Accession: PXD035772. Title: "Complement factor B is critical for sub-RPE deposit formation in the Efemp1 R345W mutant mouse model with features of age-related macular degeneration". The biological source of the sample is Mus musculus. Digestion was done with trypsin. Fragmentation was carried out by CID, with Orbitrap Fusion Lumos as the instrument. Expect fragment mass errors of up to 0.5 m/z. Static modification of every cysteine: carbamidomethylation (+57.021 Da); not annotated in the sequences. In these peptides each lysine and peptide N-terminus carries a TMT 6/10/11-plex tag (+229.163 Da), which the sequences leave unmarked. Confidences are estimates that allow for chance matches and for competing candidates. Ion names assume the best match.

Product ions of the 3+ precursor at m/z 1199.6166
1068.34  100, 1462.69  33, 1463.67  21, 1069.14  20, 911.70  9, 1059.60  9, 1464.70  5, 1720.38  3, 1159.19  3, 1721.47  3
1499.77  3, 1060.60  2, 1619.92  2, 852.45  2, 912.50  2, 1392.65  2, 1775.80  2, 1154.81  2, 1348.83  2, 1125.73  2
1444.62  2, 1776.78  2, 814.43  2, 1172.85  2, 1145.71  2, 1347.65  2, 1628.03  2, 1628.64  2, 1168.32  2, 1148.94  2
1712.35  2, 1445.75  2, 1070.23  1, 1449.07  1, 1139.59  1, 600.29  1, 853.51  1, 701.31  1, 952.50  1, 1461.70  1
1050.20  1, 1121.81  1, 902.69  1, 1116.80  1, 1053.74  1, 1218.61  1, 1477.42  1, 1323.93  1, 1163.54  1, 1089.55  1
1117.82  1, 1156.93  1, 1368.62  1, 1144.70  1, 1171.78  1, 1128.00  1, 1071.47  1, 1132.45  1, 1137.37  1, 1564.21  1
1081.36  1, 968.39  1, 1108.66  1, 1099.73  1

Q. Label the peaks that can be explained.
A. 852.45 -> y7, 911.70 -> y15^2, 1068.34 -> y18^2 +PSE, 1125.73 -> y19^2 +D, 1348.83 -> y23^2, 1392.65 -> y24^2 +S, 1462.69 -> b11, 1775.80 -> b14 +PSE, 853.51 -> y7 13C, 1463.67 -> b11 13C, 1776.78 -> b14 13C

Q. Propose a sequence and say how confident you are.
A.
* LQETLSSTEEDPSEPLVQNYRVPQPLNQR [confident, 99%]

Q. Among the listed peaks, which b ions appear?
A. b11 and b14.

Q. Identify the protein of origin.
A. Carbonic anhydrase 14 (Ca14, Q9WVT6), residues 244 to 272.

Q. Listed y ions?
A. y7, y15, y18, y19, y23 and y24.